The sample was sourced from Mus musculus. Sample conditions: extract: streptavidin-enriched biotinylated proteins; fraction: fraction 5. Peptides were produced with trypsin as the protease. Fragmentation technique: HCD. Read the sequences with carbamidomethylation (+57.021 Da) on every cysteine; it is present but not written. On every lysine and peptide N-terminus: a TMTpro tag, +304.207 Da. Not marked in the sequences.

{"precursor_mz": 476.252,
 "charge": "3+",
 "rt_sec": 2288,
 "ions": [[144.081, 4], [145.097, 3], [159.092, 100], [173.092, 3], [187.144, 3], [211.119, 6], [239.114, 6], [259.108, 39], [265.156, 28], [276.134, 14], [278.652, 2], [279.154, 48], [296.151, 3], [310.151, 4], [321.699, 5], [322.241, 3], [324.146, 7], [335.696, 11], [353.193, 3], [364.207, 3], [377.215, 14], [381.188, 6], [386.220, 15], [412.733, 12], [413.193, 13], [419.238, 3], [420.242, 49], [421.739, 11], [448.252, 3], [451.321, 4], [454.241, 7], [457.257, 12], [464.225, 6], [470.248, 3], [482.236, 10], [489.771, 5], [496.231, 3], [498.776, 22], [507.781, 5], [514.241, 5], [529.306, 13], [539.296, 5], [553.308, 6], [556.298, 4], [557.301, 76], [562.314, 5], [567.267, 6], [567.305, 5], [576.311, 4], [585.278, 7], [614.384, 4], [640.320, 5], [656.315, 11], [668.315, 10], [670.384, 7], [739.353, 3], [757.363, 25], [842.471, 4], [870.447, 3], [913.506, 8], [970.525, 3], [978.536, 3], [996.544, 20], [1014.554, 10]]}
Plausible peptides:
* DHLTAATHWA - high, 99%
Explained intensity: 78%
Taxon: Mus musculus
Observed mass: 1425.734 Da
Termini: one end was not made by the enzyme
Matched peaks: TA-CO internal (145.097), imm W (159.092), TA internal (173.092), TH-CO internal (211.119), TH internal (239.114), y2 (276.134), b2^2+ (279.154), HW-CO internal (296.151), ATH internal (310.151), HW internal (324.146), b3^2+ (335.696), b4-H2O^2+ (377.215), AATH internal (381.188), b4^2+ (386.220), b5-H2O^2+ (412.733), y3 (413.193), b1 (420.242), b5^2+ (421.739), b6-H2O^2+ (448.252), b6^2+ (457.257), p-H2O^3+ (470.248), y4-H2O (496.231), b7-H2O^2+ (498.776), b7^2+ (507.781), y4 (514.241), a2 (529.306), b2 (557.301), y5-H2O (567.267), b8-H2O^2+ (567.305), b8^2+ (576.311), y5 (585.278), y6 (656.315), b3 (670.384), y7-H2O (739.353), y7 (757.363), b5 (842.471), y8 (870.447), b6 (913.506), b7-H2O (996.544), b7 (1014.554)